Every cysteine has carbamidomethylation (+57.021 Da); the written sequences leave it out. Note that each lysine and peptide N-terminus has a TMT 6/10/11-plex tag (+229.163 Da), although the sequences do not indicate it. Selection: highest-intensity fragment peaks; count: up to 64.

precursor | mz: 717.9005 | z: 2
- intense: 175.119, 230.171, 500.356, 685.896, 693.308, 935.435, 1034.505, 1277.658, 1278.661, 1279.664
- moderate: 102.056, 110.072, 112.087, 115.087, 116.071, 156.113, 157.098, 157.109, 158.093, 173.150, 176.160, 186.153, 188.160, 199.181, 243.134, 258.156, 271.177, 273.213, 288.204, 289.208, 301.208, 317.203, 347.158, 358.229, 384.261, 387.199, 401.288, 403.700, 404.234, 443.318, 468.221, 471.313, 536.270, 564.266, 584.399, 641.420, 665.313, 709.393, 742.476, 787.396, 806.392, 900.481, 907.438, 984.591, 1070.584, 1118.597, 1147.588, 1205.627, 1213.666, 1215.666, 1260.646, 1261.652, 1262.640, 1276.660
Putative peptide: SSCELEVLLR [good]
Calculated monoisotopic mass: 1433.7751 Da
Error: +7.9 ppm
Bond coverage: 9 of 9
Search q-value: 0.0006
Protein: TRIO and F-actin-binding protein (Triobp, Q99KW3)
Residues: 1928-1937
Neutral mass: 1433.786 Da
Fragment annotation: 102.056 immonium E; 112.087 immonium R-NH3; 157.109 y1-H2O; 158.093 y1-NH3; 175.119 y1; 230.171 intact tag; 243.134 EL internal; 271.177 y2-NH3; 288.204 y2; 289.208 a1; 317.203 b1; 384.261 y3-NH3; 401.288 y3; 404.234 b2; 500.356 y4; 536.270 a3; 564.266 b3; 665.313 a4; 693.308 b4; 742.476 y6; 806.392 b5; 907.438 a6; 935.435 b6; 1034.505 b7; 1118.597 y9; 1147.588 b8

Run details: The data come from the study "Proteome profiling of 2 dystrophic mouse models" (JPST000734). Sample species: Mus musculus. Recorded for this sample: strain: C57BL/6 background; material: tibialis anterior muscle; health: mixed: healthy and Duchenne muscular dystrophy models; multiplexed genotypes: wild type, mdx, mdx52 (3 mice each); fraction: IEF fraction 48. The peptides result from digestion with trypsin. Instrument used: Q Exactive. Fragmentation used: HCD.